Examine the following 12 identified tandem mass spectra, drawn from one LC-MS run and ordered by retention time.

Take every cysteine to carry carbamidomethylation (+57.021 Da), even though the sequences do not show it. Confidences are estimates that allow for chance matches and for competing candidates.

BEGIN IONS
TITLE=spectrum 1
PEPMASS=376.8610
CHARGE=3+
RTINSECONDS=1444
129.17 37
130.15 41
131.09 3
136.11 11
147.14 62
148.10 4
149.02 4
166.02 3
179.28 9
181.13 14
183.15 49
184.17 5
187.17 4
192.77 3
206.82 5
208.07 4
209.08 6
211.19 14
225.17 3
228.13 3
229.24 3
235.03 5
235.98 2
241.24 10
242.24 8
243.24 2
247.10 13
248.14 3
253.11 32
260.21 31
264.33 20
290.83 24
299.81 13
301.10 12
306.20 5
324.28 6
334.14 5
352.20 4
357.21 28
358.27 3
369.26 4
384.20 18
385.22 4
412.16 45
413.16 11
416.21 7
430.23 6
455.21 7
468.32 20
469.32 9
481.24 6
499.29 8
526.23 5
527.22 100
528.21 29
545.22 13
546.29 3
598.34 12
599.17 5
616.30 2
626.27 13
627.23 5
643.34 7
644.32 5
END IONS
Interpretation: EYHDVQPLK
Probability: 0.99
Fragment matches: 129.17 = y1-H2O | 136.11 = imm. Y | 147.14 = y1 | 179.28 = y3 2+ | 260.21 = y2 | 264.33 = b4-H2O 2+ | 357.21 = y3 | 358.27 = y3 13C | 412.16 = b3-H2O | 413.16 = b3-H2O 13C | 430.23 = b3 | 468.32 = y4-NH3 | 469.32 = y4-NH3 13C | 545.22 = b4 | 546.29 = b4 13C | 626.27 = b5-H2O | 627.23 = b5-H2O 13C

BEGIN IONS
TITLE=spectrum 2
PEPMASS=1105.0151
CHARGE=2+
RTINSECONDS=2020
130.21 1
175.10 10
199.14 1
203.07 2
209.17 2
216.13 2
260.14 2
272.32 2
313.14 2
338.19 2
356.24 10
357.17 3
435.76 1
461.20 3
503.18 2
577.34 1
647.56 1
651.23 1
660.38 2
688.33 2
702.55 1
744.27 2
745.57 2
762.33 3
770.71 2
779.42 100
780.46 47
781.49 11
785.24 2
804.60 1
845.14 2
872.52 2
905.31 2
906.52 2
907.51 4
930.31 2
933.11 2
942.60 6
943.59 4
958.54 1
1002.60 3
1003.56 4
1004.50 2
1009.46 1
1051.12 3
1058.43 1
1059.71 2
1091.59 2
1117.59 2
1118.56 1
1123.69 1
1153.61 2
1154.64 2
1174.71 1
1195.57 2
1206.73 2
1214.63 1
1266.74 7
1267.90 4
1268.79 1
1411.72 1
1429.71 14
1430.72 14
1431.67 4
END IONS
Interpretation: YVTNWDDTPVAEAVATM[Oxidation]GPR
Probability: 0.90
Fragment matches: 175.10 = y1 | 461.20 = b4-NH3 | 762.33 = b6-NH3 | 779.42 = b6 | 780.46 = b6 13C | 1430.72 = y14 | 1431.67 = y14 13C

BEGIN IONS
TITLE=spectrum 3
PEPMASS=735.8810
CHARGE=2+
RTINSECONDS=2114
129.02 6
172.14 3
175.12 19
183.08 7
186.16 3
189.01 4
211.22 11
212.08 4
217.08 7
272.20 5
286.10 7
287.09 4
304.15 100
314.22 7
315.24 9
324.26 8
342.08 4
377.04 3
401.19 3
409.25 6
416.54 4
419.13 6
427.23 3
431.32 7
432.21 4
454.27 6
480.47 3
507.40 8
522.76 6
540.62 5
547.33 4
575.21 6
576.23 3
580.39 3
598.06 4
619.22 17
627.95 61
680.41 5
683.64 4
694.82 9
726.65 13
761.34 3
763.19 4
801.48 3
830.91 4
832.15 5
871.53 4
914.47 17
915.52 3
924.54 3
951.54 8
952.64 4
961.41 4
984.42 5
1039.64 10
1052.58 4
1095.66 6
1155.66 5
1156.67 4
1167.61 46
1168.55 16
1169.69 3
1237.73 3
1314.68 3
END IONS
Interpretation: SEPLLLQDRDER
Probability: 0.98
Fragment matches: 175.12 = y1 | 189.01 = a2 | 217.08 = b2 | 304.15 = y2 | 314.22 = b3 | 401.19 = y3-H2O | 409.25 = b4-H2O | 419.13 = y3 | 427.23 = b4 | 522.76 = y8 2+ | 575.21 = y4 | 627.95 = y10 2+ | 726.65 = precursor-H2O 2+ | 914.47 = y7-NH3 | 915.52 = y7-NH3 13C | 1052.58 = b9 | 1167.61 = b10 | 1168.55 = b10 13C | 1237.73 = y10-NH3

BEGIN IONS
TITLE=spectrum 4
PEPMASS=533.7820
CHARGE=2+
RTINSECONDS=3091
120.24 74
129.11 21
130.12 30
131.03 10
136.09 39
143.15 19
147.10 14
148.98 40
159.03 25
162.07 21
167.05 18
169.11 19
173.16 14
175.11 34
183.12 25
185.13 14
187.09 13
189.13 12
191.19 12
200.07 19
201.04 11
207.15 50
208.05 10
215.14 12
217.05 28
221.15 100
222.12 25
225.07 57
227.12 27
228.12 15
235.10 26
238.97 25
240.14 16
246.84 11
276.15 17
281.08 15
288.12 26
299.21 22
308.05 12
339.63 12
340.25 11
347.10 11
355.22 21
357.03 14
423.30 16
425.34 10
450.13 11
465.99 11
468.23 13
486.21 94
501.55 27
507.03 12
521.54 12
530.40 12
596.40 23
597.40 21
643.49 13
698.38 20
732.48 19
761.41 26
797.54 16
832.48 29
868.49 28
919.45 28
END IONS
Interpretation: FSAFQPEIK
Probability: 0.98
Fragment matches: 129.11 = y1-H2O | 130.12 = y1-NH3 | 147.10 = y1 | 207.15 = a2 | 217.05 = b2-H2O | 235.10 = b2 | 288.12 = b3-H2O | 468.23 = y4-H2O | 486.21 = y4 | 761.41 = y6 | 832.48 = y7 | 919.45 = y8

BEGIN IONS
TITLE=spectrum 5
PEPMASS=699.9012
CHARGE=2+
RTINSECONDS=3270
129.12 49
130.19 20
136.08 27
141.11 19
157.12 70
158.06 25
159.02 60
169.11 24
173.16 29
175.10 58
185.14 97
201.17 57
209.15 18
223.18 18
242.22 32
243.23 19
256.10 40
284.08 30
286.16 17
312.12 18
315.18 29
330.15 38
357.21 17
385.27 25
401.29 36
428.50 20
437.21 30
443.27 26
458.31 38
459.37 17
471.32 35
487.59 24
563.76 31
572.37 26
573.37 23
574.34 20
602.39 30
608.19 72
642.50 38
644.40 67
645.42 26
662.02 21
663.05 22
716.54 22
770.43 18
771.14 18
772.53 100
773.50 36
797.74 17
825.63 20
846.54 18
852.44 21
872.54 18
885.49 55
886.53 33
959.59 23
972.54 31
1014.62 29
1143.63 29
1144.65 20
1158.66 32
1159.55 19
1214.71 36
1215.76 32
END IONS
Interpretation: AIAEEIKADVLAR
Probability: 0.99
Fragment matches: 157.12 = a2 or y1-H2O | 175.10 = y1 | 185.14 = b2 | 256.10 = b3 | 357.21 = a4 | 385.27 = b4 | 443.27 = y8 2+ | 458.31 = y4 | 471.32 = b9 2+ | 572.37 = y10 2+ | 573.37 = y5 | 608.19 = y11 2+ | 644.40 = y6 | 645.42 = y6 13C | 772.53 = y7 | 773.50 = y7 13C | 885.49 = y8 | 886.53 = y8 13C | 1014.62 = y9 | 1143.63 = y10 | 1144.65 = y10 13C | 1214.71 = y11 | 1215.76 = y11 13C

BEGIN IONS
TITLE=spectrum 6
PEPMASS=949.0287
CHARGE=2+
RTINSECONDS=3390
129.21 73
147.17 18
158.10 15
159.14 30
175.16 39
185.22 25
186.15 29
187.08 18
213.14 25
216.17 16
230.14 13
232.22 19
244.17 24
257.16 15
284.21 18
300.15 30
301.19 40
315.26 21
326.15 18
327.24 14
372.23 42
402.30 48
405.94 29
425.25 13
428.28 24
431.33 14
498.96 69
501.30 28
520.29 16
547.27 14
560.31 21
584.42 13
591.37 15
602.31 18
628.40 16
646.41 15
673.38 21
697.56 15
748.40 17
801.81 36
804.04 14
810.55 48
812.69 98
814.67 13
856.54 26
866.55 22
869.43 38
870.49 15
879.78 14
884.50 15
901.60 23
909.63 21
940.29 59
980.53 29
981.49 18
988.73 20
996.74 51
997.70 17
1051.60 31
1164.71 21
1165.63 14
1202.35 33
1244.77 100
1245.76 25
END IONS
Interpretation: SADKVTLADLPLRDNLR
Probability: 0.99
Fragment matches: 158.10 = y1-NH3 | 159.14 = b2 | 175.16 = y1 | 402.30 = y3 | 498.96 = y8 2+ | 501.30 = b5 | 584.42 = b6-H2O | 602.31 = b6 | 673.38 = y5 | 748.40 = y13 2+ or b14 2+ | 812.69 = y14 2+ | 866.55 = y7-NH3 | 884.50 = b9-NH3 | 901.60 = b9 | 940.29 = precursor-H2O 2+ | 996.74 = y8 | 997.70 = y8 13C | 1164.71 = y10-H2O

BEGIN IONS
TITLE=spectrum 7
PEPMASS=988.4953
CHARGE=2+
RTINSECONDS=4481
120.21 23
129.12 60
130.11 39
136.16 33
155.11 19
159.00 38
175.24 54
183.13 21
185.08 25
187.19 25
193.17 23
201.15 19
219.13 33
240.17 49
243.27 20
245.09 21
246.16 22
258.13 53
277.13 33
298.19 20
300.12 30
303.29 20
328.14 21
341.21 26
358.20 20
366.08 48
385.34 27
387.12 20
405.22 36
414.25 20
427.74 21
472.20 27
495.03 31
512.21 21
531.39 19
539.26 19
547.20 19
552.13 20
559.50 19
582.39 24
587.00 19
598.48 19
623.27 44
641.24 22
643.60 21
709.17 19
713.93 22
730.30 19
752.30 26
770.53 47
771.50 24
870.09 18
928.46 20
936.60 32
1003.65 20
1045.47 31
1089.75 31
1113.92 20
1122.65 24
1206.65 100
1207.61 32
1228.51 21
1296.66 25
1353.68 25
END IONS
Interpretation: FAFEKFPGADATLTTTMK
Probability: 0.90
Fragment matches: 129.12 = y1-H2O | 201.15 = b2-H2O | 219.13 = b2 | 366.08 = b3 | 495.03 = b4 | 623.27 = b5 | 752.30 = b6-H2O | 770.53 = b6 | 771.50 = b6 13C | 1206.65 = y12 | 1207.61 = y12 13C | 1353.68 = y13

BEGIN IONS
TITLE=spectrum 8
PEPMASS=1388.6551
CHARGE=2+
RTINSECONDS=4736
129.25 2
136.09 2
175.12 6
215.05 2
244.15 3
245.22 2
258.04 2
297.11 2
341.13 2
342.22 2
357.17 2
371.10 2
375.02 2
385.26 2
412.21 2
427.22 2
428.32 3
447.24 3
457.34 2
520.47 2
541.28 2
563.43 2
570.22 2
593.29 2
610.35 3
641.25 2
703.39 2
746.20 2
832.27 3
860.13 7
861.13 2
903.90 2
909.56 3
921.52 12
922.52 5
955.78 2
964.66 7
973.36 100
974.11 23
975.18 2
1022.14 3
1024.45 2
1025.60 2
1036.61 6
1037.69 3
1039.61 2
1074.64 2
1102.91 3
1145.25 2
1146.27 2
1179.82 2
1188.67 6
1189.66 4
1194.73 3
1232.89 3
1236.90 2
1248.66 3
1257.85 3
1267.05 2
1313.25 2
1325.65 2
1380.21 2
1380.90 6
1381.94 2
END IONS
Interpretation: MLMNNLDPENAERPDDLVVYGGTGR
Probability: 0.90
Fragment matches: 136.09 = imm. Y | 175.12 = y1 | 447.24 = y5 | 610.35 = y6 | 832.27 = b7 | 860.13 = y16 2+ | 921.52 = y9 | 922.52 = y9 13C | 973.36 = y18 2+ | 1036.61 = y10 | 1037.69 = y10 13C | 1248.66 = y12

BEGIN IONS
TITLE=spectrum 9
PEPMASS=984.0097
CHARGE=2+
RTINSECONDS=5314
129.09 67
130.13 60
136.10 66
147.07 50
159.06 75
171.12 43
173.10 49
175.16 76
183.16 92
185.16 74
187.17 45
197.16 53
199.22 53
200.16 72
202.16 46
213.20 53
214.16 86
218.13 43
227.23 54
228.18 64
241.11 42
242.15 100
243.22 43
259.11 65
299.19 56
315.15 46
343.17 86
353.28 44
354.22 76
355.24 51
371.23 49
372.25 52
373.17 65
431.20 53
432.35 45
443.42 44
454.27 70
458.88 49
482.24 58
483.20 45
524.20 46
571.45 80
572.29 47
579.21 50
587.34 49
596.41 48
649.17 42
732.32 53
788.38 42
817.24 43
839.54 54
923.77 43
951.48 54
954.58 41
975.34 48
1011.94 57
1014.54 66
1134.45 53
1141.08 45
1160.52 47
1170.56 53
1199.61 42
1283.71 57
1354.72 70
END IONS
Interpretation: QLEEIALTDDFFIERK
Probability: 0.99
Fragment matches: 129.09 = y1-H2O | 147.07 = y1 | 214.16 = a2 | 242.15 = b2 | 343.17 = a3 | 353.28 = b3-H2O | 354.22 = b3-NH3 | 371.23 = b3 | 482.24 = b4-H2O | 839.54 = y6 | 954.58 = y7 | 975.34 = precursor-H2O 2+ | 1170.56 = y9 | 1283.71 = y10 | 1354.72 = y11

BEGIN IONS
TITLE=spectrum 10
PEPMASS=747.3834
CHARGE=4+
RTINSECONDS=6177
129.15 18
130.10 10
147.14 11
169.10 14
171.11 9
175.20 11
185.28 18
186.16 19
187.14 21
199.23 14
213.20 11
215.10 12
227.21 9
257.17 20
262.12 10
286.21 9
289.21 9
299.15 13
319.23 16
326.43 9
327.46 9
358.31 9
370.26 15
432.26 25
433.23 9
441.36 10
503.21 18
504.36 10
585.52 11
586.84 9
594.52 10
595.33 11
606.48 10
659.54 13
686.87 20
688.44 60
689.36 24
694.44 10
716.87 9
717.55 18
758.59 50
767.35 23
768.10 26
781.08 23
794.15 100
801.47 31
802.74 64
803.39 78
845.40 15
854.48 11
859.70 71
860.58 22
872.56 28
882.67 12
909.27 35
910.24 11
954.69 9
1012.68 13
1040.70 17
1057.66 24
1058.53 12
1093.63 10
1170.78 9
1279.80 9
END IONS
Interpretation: GDIEIEGHHTVEDTAIVLGQALGQALGDK
Probability: 0.99
Fragment matches: 129.15 = y1-H2O | 147.14 = y1 | 262.12 = y2 | 286.21 = b3 | 319.23 = y3 | 432.26 = y4 | 433.23 = y4 13C | 503.21 = y5 | 659.54 = b12 2+ | 688.44 = y7 | 689.36 = y7 13C | 716.87 = b13 2+ | 758.59 = y22 3+ or b14-H2O 2+ | 767.35 = b14 2+ or b22 3+ | 794.15 = b15-H2O 2+ | 801.47 = y8 | 802.74 = b15 2+ | 854.48 = y9-H2O | 859.70 = b16 2+ | 872.56 = y9 | 909.27 = b17 2+ or b27 3+ | 1057.66 = y11 | 1058.53 = y11 13C | 1093.63 = b21 2+ | 1170.78 = y12

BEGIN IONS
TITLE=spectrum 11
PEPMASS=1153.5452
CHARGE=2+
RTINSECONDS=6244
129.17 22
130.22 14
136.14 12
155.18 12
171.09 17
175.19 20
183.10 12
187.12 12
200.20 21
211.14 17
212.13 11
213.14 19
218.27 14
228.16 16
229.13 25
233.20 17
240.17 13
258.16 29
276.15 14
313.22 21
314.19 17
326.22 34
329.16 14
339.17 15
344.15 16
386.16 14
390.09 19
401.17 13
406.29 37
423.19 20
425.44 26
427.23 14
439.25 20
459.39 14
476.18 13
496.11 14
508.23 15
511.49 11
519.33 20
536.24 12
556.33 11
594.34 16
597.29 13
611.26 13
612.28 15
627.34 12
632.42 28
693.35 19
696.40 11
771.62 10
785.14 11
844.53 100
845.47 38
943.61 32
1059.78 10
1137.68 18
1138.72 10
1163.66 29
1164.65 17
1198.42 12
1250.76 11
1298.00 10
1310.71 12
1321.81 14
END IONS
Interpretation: IGSMFACNDFGYVPDIITSAK
Probability: 0.99
Fragment matches: 129.17 = y1-H2O | 136.14 = imm. Y | 171.09 = b2 | 200.20 = y2-H2O | 218.27 = y2 | 240.17 = b3-H2O | 258.16 = b3 | 406.29 = y4 | 508.23 = a5 | 519.33 = y5 | 536.24 = b5 | 632.42 = y6 | 844.53 = y8 | 845.47 = y8 13C | 943.61 = y9 | 1163.66 = y11 | 1164.65 = y11 13C | 1310.71 = y12

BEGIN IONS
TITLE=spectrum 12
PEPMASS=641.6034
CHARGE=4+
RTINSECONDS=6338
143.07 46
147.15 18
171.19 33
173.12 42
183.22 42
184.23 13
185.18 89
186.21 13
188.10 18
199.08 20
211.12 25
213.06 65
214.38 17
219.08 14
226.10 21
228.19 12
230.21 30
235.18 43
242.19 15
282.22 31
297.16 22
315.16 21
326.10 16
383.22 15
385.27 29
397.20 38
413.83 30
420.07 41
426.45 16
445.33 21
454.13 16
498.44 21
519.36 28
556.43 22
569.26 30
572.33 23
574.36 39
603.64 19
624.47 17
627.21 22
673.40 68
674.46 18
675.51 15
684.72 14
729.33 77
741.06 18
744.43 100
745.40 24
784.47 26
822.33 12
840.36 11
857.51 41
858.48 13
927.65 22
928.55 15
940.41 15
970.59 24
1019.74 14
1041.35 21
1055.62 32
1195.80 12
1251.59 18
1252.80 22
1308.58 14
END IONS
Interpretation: VLGDPALPHLFFVDGGALAVENALK
Probability: 0.90
Fragment matches: 147.15 = y1 | 185.18 = a2 | 213.06 = b2 | 242.19 = a3 or y2-H2O | 385.27 = b4 | 445.33 = y4 | 574.36 = y5 | 673.40 = y6 | 674.46 = y6 13C | 744.43 = y7 | 784.47 = y23 3+ | 822.33 = y24 3+ | 857.51 = y8 | 858.48 = y8 13C | 928.55 = y9

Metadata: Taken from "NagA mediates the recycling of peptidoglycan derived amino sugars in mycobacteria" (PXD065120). Organism of origin: Mycolicibacterium smegmatis. Sample details: material: whole cells; medium: Middlebrook 7H9; time: mid-exponential phase (OD600 0.8); genotype: wild type. The peptides come from proteins digested with trypsin. Run on Orbitrap Fusion. Low-resolution MS/MS; allow 0.5 m/z on fragment masses.